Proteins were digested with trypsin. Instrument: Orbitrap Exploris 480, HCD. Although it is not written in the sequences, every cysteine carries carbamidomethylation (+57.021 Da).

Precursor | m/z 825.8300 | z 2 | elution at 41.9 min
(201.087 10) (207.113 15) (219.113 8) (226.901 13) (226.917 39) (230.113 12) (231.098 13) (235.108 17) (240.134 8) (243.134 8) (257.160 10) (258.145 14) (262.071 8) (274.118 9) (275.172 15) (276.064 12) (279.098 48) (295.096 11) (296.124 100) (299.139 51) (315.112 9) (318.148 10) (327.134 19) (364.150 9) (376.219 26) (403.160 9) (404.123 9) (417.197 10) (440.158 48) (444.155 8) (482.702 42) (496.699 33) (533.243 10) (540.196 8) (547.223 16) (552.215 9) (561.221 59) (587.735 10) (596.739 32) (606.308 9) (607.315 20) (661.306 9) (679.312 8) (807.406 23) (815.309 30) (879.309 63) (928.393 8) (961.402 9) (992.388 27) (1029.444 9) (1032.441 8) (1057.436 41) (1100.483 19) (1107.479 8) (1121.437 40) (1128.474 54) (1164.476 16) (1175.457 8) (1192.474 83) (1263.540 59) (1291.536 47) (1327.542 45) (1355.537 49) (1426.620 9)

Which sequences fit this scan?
{"CDQM[Oxidation]RGDIEAYYN": "very high, 99%"}

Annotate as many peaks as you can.
y2 296.124 | b2 276.064 | b3 404.123 | b7 879.309 | b7++ 440.158 | b8 992.388 | b8++ 496.699 | b9 1121.437 | b9++ 561.221 | b10 1192.474 | b10++ 596.739 | b11 1355.537 | y2-NH3 279.098 | y12-CH4SO 1426.620 | b7-CH4SO 815.309 | b8-CH4SO 928.393 | b9-CH4SO 1057.436 | b9-H2O++ 552.215 | b10-CH4SO 1128.474 | b10-H2O++ 587.735 | b11-CH4SO 1291.536 | a10 1164.476 | a11 1327.542 | int EA 201.087 | int AY-CO 207.113 | int AY 235.108 | int IE 243.134 | int YY-CO 299.139 | int YY 327.134 | int EAY 364.150

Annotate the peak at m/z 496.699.
The annotation at m/z 496.699 is b8++, which stands for the first 8 residues (CDQMRGDI), charge 2+.

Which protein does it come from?
60 kDa neurofilament protein (Q01240), residues 318 to 330 (shared; other genes: 2).

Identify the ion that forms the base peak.
m/z 296.124: y2, the last 2 residues (YN), charge 1+.